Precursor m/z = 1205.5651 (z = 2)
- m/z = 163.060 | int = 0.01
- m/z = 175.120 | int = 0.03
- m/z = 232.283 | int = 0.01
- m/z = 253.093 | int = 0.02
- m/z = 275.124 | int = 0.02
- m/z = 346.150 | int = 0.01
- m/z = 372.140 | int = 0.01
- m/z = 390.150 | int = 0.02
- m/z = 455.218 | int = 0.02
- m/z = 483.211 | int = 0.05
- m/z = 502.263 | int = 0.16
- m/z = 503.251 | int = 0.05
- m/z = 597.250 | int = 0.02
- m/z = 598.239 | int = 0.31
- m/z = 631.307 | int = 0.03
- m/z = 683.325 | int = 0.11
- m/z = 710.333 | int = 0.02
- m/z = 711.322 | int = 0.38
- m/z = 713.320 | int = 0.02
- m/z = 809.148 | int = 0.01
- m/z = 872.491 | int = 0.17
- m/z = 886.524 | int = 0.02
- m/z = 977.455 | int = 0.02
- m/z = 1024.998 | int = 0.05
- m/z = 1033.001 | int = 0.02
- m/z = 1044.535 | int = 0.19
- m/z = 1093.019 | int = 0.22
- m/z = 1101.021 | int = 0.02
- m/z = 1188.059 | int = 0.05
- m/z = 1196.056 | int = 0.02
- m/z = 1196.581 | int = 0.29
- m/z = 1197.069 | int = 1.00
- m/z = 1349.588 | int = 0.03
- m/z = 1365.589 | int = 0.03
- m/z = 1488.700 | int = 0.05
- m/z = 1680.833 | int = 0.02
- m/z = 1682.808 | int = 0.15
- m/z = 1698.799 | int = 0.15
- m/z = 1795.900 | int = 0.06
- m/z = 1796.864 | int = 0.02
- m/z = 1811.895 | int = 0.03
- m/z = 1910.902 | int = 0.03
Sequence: QPHHDLPPGGSQDGDLKEPTER
Probability correct: 0.90
Modified residues: none
Formula: C101H156N32O37
Calculated mass: 2409.1309 Da
Precursor mass error: -6.3 ppm
Matched intensity: 82%
Backbone bonds with an ion: 10 of 21
Protein: Carbohydrate sulfotransferase 8 (CHST8, Q9H2A9)
Protein positions: 53-74
Order not fixed by the main ion series: Q1-P2, G9-D13, G14-D15, L16-K17, P19-E21
Annotated peaks: 175.120 (y1); 253.093 (int(HD)); 275.124 (int(HH)); 346.150 (b3-NH3); 483.211 (b4-NH3); 502.263 (y4); 597.250 (b5-H2O); 598.239 (b5-NH3); 631.307 (y5); 710.333 (b6-H2O); 711.322 (b6-NH3); 872.491 (y7); 1044.535 (y9); 1093.019 (y20 2+); 1196.581 (precursor-H2O 2+); 1197.069 (precursor-NH3 2+); 1349.588 (b13-NH3); 1488.700 (y14); 1682.808 (y16); 1795.900 (y17); 1910.902 (y18)

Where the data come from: organism=Homo sapiens. Digested with trypsin. Fragmented using HCD.